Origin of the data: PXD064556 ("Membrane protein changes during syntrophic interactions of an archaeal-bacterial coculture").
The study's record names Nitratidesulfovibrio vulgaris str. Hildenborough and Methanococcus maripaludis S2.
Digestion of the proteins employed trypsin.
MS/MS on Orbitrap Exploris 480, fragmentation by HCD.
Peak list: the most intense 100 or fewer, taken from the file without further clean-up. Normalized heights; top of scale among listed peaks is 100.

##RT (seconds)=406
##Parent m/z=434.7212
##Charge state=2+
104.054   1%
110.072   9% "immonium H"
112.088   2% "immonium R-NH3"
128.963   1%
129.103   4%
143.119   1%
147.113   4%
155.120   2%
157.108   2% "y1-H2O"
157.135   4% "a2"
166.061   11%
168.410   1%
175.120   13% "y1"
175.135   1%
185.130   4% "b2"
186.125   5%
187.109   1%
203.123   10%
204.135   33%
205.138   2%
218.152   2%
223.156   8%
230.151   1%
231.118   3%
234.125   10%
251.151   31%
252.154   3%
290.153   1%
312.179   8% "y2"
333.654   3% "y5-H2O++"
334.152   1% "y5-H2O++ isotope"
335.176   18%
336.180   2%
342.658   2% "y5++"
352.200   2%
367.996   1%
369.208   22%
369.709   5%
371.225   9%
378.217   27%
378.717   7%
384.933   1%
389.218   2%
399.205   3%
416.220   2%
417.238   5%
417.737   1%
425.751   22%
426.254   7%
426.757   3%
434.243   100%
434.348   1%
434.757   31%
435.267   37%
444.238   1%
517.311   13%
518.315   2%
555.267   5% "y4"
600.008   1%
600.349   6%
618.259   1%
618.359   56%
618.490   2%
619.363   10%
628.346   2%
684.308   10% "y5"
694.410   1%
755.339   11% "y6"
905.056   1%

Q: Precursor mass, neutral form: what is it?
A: The neutral mass is 867.428 Da, from (m/z − 1.00728) × 2.

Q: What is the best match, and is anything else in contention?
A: IAEQDHR
Estimated probability: 0.98
Next best: none
Likely co-fragmented peptide: LHTKVDR, charge 2, m/z 434.76; its peaks: 251.151 (b2) | 352.200 (b3) | 389.218 (y3) | 517.311 (y4) | 618.359 (y5)